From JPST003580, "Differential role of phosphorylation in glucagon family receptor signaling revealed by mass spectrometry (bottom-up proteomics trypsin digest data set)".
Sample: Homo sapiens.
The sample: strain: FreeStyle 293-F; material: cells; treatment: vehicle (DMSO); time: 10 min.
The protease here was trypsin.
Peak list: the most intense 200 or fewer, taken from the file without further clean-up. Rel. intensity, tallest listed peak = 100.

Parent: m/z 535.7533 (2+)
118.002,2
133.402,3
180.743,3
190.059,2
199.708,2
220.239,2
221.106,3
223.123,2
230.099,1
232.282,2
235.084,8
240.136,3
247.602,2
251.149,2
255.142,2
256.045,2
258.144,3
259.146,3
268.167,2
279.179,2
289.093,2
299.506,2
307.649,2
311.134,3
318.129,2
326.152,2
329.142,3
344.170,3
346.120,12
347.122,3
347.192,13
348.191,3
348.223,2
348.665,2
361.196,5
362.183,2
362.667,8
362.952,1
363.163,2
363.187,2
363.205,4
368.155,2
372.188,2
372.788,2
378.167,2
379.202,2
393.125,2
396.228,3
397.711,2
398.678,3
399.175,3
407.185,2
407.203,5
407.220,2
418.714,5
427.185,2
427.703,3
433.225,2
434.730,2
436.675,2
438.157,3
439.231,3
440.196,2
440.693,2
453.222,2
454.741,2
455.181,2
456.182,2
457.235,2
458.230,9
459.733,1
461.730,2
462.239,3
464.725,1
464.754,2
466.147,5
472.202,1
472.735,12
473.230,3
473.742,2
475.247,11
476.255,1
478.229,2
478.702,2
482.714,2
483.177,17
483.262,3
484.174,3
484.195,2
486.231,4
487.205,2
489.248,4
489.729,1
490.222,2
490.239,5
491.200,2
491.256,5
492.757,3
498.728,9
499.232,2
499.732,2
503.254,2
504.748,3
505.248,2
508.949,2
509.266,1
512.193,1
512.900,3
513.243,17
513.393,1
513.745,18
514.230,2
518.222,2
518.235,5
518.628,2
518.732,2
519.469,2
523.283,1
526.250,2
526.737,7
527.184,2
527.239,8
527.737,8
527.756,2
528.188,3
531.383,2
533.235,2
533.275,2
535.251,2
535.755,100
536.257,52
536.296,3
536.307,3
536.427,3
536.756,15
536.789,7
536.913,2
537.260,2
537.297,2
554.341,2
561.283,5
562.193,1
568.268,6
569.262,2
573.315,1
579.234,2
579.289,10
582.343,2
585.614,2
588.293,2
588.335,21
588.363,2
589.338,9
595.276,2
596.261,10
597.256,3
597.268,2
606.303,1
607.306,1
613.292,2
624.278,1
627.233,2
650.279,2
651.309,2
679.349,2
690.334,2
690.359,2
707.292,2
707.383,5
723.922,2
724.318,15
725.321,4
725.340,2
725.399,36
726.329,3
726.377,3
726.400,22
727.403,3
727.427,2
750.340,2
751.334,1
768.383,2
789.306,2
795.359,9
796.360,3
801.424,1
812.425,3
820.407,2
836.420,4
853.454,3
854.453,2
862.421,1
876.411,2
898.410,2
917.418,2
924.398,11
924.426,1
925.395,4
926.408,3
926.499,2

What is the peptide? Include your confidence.
[+57.0215]-C[+57.0215]QHLQAEK
Confidence: 90%

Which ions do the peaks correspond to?
535.76: p^2+; 536.26: p^2+ isotope; 725.40: y6; 726.40: y6 isotope; 588.34: y5; 483.18: b3; 724.32: b5; 347.19: y3; 346.12: b2; 924.40: b7; 475.25: y4; 596.26: b4; 589.34: y5 isotope; 458.23: y4-17; 795.36: b6; 527.74: p-17^2+ isotope; 362.67: b5^2+; 527.24: p-17^2+; 568.27: a4; 418.71: y7-17^2+; 707.38: y6-18; 466.15: b3-17; 836.42: y7-17; 363.21: y6^2+; 725.32: b5 isotope; 925.40: b7 isotope; 796.36: b6 isotope; 347.12: b2 isotope; 258.14: y2-18; 727.40: y6 2nd isotope; 726.33: b5 2nd isotope; 853.45: y7; 457.24: y4-18; 707.29: b5-17; 251.15: internal-HL; 854.45: y7 isotope; 579.23: b4-17; 597.27: b4 isotope; 455.18: a3; 476.26: y4 isotope

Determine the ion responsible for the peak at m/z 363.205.
m/z 363.205 is y6^2+: the last 6 residues (HLQAEK), charge 2+.

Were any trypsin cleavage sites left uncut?
The peptide contains none.

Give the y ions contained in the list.
y3, y4, y5, y6 and y7.

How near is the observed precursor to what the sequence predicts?
Taking 535.7560 as the calculated m/z, the error equals -5.1 ppm.